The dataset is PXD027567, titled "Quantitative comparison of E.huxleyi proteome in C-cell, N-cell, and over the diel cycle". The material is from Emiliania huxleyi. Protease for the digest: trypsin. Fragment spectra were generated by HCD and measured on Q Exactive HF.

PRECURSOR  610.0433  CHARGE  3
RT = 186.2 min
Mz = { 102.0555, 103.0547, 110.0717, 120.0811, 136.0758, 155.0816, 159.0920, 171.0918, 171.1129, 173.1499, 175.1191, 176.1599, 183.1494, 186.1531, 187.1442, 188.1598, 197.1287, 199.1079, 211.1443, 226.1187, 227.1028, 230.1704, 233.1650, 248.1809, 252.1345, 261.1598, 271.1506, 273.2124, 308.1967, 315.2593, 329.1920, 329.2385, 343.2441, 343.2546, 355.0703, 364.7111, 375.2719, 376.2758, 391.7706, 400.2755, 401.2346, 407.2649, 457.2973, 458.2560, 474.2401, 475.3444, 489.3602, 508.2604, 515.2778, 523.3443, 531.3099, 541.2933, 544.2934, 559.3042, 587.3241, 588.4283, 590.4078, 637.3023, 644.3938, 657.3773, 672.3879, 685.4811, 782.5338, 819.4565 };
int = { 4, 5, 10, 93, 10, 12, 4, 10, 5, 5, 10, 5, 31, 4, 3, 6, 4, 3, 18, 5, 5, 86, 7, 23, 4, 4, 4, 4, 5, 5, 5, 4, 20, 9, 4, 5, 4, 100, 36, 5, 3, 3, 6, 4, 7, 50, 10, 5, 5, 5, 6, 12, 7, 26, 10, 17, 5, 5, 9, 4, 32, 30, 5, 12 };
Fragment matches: immonium F 120.0811, int. GP 155.0816, int. LG 171.1129, int. PL-CO 183.1494, int. PL 211.1443, tag ion 230.1704, int. IF-CO 233.1650, int. GPP 252.1345, int. IF 261.1598, int. PPL 308.1967, y4++ 343.2441, y1+ 376.2758, y5++ 391.7706, b2+ 401.2346, int. PPLV 407.2649, b3+ 458.2560, y2+ 475.3444, a4+ 531.3099, b4-H2O+ 541.2933, b4+ 559.3042, y3+ 588.4283, a5+ 644.3938, b5+ 672.3879, y4+ 685.4811, y5+ 782.5338, b6+ 819.4565
Match: [TMT6plex]-GNGTIFLGGPPLVK[TMT6plex] - 0.99
Modifications: a TMT 6/10/11-plex tag on the N-terminus and a TMT 6/10/11-plex tag on K14
Molecular formula: C80[13C]8H144N18[15N]2O21
Order not shown by the fragments: G1-N2, L7-G9